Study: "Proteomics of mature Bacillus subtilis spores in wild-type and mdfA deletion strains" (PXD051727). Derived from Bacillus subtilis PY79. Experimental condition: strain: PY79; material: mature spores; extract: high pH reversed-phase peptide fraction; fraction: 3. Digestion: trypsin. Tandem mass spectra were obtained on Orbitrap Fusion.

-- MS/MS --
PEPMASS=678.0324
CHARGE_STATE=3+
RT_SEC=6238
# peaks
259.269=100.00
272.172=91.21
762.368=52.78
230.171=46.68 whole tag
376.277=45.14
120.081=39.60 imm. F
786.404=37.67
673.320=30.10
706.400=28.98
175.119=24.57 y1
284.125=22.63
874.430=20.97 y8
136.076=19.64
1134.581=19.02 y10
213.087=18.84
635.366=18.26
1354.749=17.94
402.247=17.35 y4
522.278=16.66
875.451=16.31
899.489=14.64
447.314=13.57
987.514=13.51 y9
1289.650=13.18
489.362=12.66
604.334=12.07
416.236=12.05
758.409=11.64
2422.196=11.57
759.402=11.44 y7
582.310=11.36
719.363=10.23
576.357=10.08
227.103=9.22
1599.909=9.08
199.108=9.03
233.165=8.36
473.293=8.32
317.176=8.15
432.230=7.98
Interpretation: (tmt)-NAPC(cam)LIFIDEIDAVGR 0.90
Modified residues: a TMT 6/10/11-plex tag on the N-terminus and carbamidomethylation on C4 | Formula: C87[13C]4H147N22[15N]O27S | Monoisotopic mass: 2031.0662 Da | Mass error: +4.5 ppm | Explained intensity: 21% | Organism: Bacillus subtilis | Neutral mass: 2031.075 Da | Residues the ladder does not order: N1-I6, E10-D12, A13-G15